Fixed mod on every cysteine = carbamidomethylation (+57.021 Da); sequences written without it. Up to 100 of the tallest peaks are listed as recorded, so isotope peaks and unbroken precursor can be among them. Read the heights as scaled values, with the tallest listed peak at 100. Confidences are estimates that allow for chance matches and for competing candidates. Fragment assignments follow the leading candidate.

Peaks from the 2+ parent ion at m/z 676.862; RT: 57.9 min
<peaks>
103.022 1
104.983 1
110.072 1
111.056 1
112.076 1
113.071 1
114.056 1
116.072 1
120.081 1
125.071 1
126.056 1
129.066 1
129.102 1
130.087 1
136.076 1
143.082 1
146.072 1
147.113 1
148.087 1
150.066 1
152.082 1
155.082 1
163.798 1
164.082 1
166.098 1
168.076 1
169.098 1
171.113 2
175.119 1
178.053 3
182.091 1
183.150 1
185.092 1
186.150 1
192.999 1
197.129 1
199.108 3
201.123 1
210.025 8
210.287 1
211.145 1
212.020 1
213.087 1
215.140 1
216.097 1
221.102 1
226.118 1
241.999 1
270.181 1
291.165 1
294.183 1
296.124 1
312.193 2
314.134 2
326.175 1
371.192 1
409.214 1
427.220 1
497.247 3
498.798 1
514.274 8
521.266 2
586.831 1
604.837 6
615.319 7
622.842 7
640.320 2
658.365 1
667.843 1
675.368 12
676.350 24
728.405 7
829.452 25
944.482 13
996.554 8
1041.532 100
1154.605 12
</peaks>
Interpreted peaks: a2 (171.113) | y1 (175.119) | internal-PL-CO (183.150) | internal-PD-CO (185.092) | internal-TL-H2O (197.129) | b2 (199.108) | internal-PL (211.145) | internal-PD (213.087) | internal-TL (215.140) | b3-H2O (294.183) | internal-PDT-H2O (296.124) | b3 (312.193) | internal-PDT (314.134) | internal-LPDT (427.220) | y4-NH3 (497.247) | y4 (514.274) | y9++ (521.266) | y5 (615.319) | y6 (728.405) | y7 (829.452) | y8 (944.482) | y9 (1041.532) | y10 (1154.605)
Candidates:
* TPLPDTLTPNQR (confidence 0.99)
Modified residues: none
Elemental formula: C58H97N17O20
Share of listed intensity explained: 69%
Protein: BAP29/BAP31 transmembrane domain-containing protein (CHLRE_01g018600v5, A0A2K3E5Z9)
Position in protein: 78-89

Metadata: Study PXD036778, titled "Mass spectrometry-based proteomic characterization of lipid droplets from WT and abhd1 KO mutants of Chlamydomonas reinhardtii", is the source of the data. The sample was obtained from Chlamydomonas reinhardtii. Lipid droplets isolated by sucrose gradient flotation from French-press lysed N-starved cells, detergent and salt washed, trypsin digested, nanoLC-MS/MS on Q Exactive HF, label-free. Sample conditions: material: isolated lipid droplets; treatment: nitrogen starvation; genotype: abhd1-1 knockout. The digestion used trypsin. Acquired on Q Exactive HF.